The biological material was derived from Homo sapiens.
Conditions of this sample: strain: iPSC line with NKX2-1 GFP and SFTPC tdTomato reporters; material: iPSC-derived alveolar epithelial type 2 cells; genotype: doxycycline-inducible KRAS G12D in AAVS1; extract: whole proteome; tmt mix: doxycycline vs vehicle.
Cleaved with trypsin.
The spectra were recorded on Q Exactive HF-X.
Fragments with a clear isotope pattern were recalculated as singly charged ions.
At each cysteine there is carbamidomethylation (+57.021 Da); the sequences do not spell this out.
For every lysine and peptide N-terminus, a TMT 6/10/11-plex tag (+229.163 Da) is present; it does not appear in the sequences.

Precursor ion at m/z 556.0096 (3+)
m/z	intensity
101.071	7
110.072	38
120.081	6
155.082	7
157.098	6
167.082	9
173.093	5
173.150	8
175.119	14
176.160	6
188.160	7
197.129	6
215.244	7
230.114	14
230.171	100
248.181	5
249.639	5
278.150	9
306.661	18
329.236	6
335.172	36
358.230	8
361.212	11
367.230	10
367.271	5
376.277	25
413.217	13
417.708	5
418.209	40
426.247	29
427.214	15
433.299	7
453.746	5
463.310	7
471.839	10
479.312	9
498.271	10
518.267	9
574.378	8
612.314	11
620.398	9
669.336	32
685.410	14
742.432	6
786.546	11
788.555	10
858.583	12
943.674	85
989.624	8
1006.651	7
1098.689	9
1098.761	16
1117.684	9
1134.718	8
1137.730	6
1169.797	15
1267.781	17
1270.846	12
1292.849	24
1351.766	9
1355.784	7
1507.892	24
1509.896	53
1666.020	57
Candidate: QLKEFEGK
Estimated probability: 0.60
Other possibilities: -
Precursor neutral mass: 1665.007 Da
Peak labels: 230.171 [whole tag] | 1666.020 [precursor] | 376.277 [y(1)] | 479.312 [b(4)++] | 358.230 [b(1)] | 433.299 [y(2)] | 101.071 [immonium Q] | 120.081 [immonium F]